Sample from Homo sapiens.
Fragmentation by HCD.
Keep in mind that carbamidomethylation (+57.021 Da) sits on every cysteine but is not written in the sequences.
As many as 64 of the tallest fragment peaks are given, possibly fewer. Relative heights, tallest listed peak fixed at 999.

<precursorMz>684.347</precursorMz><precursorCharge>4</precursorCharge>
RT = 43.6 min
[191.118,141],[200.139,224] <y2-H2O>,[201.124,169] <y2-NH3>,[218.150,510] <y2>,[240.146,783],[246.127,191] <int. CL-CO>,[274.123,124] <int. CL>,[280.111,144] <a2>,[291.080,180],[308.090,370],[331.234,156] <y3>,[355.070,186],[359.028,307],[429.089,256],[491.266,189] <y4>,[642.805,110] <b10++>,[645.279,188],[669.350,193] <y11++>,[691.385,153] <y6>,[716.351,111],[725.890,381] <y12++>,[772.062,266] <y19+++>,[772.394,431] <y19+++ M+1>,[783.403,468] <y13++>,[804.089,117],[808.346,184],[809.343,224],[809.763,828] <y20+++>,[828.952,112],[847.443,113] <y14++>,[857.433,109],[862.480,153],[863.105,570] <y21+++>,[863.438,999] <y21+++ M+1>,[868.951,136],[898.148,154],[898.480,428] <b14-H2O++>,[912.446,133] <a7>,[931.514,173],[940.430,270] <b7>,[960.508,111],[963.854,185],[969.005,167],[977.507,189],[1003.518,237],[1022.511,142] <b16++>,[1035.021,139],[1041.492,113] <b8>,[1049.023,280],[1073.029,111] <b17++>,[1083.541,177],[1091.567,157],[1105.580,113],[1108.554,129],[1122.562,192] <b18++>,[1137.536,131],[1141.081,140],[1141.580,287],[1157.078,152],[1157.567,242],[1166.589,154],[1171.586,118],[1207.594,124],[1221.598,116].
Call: FCLFRSETKDLLFRDDTVCLAK (99%)
PTMs: only the fixed ones; Molecular formula: C121H192N32O36S2; Matched intensity: 51%; Bond coverage: 13 of 21; Neutral mass: 2733.359 Da; Stretches of unproven order: F4-E7, L12-D16, A21-K22